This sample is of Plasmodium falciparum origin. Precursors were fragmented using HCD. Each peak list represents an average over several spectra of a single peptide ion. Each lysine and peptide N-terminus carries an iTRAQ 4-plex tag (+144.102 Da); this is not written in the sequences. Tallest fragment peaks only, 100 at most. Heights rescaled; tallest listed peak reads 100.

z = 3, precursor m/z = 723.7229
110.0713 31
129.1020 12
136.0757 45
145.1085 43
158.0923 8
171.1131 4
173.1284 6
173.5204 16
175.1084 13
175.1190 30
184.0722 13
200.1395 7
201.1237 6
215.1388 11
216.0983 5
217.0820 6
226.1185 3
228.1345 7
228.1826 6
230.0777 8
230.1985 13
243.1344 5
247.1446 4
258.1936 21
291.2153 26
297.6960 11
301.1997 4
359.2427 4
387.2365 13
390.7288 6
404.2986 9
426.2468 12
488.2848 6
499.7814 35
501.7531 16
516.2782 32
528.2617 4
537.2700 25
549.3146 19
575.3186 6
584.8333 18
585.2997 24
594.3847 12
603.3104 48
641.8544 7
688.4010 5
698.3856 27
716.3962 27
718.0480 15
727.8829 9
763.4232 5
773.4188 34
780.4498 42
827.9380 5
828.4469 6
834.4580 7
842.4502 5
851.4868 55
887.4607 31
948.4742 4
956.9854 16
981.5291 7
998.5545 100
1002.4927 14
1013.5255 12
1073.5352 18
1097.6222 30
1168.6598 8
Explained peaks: y1 at 175.1190; y3 at 594.3847; y3(2+) at 297.6960; y5 at 780.4498; y5(2+) at 390.7288; y6 at 851.4868; y6(2+) at 426.2468; y7 at 998.5545; y7(2+) at 499.7814; y8 at 1097.6222; y8(2+) at 549.3146; y9 at 1168.6598; y9(2+) at 584.8333; y10(2+) at 641.8544; b1 at 258.1936; b2 at 387.2365; b3 at 516.2782; b4 at 603.3104; b5 at 716.3962; b6 at 773.4188; b7 at 887.4607; y1-NH3 at 158.0923; y5-NH3 at 763.4232; y6-NH3 at 834.4580; y7-NH3 at 981.5291; b4-H2O at 585.2997; b5-H2O at 698.3856; a1 at 230.1985; a2 at 359.2427; a3 at 488.2848; a4 at 575.3186; a5 at 688.4010; precursor-NH3(3+) at 718.0480; int LG at 171.1131; int SL-CO at 173.1284; int SL at 201.1237; int ES at 217.0820; int VF at 247.1446; intact tag at 145.1085
Ranked matches:
1. IEESLGNNAVFAGEKFR	0.99
Mods: only the fixed ones | Elemental formula: C91[13C]6H153N25[15N]2O29 | Calculated mass: 2168.1470 Da | Cleavages seen: 14 of 16 | Organism: Plasmodium falciparum | Order not shown by the fragments: G13-E14, K15-F16